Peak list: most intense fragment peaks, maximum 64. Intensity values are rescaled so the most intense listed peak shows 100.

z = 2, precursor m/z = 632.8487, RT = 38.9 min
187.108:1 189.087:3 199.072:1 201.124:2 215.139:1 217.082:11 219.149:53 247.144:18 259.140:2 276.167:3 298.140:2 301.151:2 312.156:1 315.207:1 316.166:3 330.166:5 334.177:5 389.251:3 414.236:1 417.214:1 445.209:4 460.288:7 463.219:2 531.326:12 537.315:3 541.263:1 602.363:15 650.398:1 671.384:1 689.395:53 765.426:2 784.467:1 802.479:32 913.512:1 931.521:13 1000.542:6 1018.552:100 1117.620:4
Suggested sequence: FVSELSAAAITR 0.99
Chemical formula: C56H93N15O18
Calculated mass: 1263.6823 Da
Matched intensity: 97%
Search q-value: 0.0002
Source protein: Ferrous iron transport protein B (feoB-1, Q8KBP3)
Taxon: Chlorobaculum tepidum
Measured neutral mass: 1263.683 Da
Order not fixed by the main ion series: T11-R12
Annotated peaks:
VS internal 187.108
SE-CO internal 189.087
SE-H2O internal 199.072
LS internal 201.124
IT internal 215.139
SE internal 217.082
a2 219.149
b2 247.144
y2-NH3 259.140
y2 276.167
SAAA internal 301.151
SEL-H2O internal 312.156
b3-H2O 316.166
SEL internal 330.166
b3 334.177
y3 389.251
b4-H2O 445.209
y4 460.288
b4 463.219
y5 531.326
y6 602.363
y7-H2O 671.384
y7 689.395
y8-H2O 784.467
y8 802.479
y9-H2O 913.512
y9 931.521
y10-H2O 1000.542
y10 1018.552
y11 1117.620

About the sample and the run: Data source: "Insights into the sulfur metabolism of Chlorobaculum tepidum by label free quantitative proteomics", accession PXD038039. The sample was sourced from Chlorobaculum tepidum TLS. Sample details: material: extracellular sulfur globules; time: 40 hours post incubation. Protein digestion was performed with trypsin. Fragmentation by HCD.